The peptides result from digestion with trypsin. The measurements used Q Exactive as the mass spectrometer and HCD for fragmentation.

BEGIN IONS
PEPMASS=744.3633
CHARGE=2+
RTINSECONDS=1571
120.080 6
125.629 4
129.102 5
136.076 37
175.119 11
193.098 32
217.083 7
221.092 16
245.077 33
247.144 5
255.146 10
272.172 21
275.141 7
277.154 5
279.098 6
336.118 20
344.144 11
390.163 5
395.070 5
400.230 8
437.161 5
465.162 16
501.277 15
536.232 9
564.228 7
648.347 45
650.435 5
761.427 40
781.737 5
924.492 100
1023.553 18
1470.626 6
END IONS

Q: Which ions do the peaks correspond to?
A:
  175.119 y1
  272.172 y2
  400.230 y3
  501.277 y4
  648.347 y5
  761.427 y6
  924.492 y7
  1023.553 y8
  221.092 b2
  336.118 b3
  465.162 b4
  564.228 b5
  255.146 y2-17
  193.098 a2
  536.232 a5
  217.083 int. DE-28
  245.077 int. DE
  277.154 int. YI
  279.098 int. YD
  344.144 int. DEV
  120.080 immonium F
  136.076 immonium Y

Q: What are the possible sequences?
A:
- GYDEVYIFTQPR [0.99]

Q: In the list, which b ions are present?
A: b2, b3, b4 and b5.

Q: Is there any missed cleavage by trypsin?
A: None present.